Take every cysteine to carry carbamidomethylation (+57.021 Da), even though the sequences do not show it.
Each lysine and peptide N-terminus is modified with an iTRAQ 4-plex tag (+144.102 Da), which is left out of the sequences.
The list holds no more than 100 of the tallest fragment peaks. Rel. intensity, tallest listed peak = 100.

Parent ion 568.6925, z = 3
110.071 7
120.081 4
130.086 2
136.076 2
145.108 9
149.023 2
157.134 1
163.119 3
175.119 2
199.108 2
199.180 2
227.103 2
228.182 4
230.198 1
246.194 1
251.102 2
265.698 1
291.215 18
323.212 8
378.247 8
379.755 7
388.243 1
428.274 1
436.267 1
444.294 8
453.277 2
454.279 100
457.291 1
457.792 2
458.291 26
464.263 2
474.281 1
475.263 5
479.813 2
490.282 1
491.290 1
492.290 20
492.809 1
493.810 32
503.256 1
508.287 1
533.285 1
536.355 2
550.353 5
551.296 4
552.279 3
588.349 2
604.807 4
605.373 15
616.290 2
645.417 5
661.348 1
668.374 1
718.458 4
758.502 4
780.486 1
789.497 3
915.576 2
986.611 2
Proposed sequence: LPVHVVVDPILSK
Certainty: medium, 65%
Other candidates: RNKVEISNAIK (very low, 5%); none of these (very low, 30%)
Matched peaks for the first candidate:
110.071 imm(H)
145.108 cleaved tag
230.198 a1
291.215 y1
378.247 y2
458.291 y7 2+
789.497 b6
915.576 y7

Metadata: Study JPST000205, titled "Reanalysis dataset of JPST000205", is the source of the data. Origin (species): Homo sapiens. iTRAQ 4-plex labelled peptides from HCT116 clones, SCX fractionation, reversed-phase LC-MS/MS on LTQ Orbitrap Velos with HCD (and CID) fragmentation. The proteins underwent trypsin digestion. The instrument in this experiment was LTQ Orbitrap Velos.